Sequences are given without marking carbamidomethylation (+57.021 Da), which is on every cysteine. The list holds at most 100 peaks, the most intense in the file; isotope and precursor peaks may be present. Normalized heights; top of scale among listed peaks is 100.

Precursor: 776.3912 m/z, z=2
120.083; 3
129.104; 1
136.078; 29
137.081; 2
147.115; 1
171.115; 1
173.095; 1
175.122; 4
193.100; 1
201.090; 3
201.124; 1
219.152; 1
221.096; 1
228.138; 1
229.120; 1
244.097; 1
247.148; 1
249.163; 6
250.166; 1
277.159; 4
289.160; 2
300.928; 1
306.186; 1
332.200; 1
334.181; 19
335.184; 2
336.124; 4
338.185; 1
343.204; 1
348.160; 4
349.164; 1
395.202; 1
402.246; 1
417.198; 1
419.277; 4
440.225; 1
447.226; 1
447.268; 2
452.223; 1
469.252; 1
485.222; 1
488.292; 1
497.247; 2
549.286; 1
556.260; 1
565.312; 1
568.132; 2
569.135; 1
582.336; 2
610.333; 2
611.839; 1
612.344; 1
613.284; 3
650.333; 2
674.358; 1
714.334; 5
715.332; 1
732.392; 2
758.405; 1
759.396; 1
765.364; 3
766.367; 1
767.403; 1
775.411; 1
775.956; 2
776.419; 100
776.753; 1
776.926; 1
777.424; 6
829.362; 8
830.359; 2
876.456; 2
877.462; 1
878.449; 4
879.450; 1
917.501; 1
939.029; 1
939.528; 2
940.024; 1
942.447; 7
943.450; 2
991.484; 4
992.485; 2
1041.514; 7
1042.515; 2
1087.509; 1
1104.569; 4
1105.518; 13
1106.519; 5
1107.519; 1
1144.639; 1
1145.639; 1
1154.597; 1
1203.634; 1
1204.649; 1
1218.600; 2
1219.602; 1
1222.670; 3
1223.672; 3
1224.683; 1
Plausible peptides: {"LGYIYLDTGAM[+15.9949]YR": "very high, 99%"}
Mods: oxidation on M11; Theoretical neutral mass: 1550.7439 Da; Precursor mass error: +15.4 ppm; Intensity explained: 45%; Cleavages seen: 11 of 12; Protein: Cytidylate kinase (cmk, A0A1D2LVR7); Location: 27-39; Organism: Brochothrix thermosphacta; Order taken from the database: L1-G2
Interpreted peaks: 136.078 -> imm Y, 137.081 -> imm Y isotope, 171.115 -> b2, 175.122 -> y1, 193.100 -> int GY-CO, 201.124 -> int LD-CO, 221.096 -> int GY, 229.120 -> int LD, 249.163 -> int YI-CO, 250.166 -> int YI-CO isotope, 277.159 -> int YI, 306.186 -> a3, 334.181 -> b3, 335.184 -> b3 isotope, 338.185 -> y2, 440.225 -> int YIY, 447.268 -> b4, 485.222 -> y3, 497.247 -> int GYIY, 549.286 -> y5-CH4SO, 556.260 -> y4, 582.336 -> a5, 610.333 -> b5, 613.284 -> y5, 650.333 -> y6-CH4SO, 714.334 -> y6, 715.332 -> y6 isotope, 765.364 -> y7-CH4SO, 766.367 -> y7-CH4SO isotope, 829.362 -> y7, 830.359 -> y7 isotope, 878.449 -> y8-CH4SO, 879.450 -> y8-CH4SO isotope, 942.447 -> y8, 943.450 -> y8 isotope, 1041.514 -> y9-CH4SO, 1042.515 -> y9-CH4SO isotope, 1087.509 -> y9-H2O, 1105.518 -> y9, 1106.519 -> y9 isotope, 1107.519 -> y9 2nd isotope, 1154.597 -> y10-CH4SO, 1218.600 -> y10, 1219.602 -> y10 isotope
Likely interfering peptide: AEFVIDTTGEALER (2+), giving 201.090 -> b2, 348.160 -> b3, 488.292 -> y4, 674.358 -> y6, 775.411 -> y7, 876.456 -> y8, 991.484 -> y9, 1104.569 -> y10, 1203.634 -> y11

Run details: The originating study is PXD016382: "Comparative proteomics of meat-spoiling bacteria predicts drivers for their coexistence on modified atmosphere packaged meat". Experimental condition: material: bacterial cells; medium: meat simulation medium; time: exponential growth phase. Cleavage enzyme: trypsin. Instrument and fragmentation method: Q Exactive HF-X, HCD.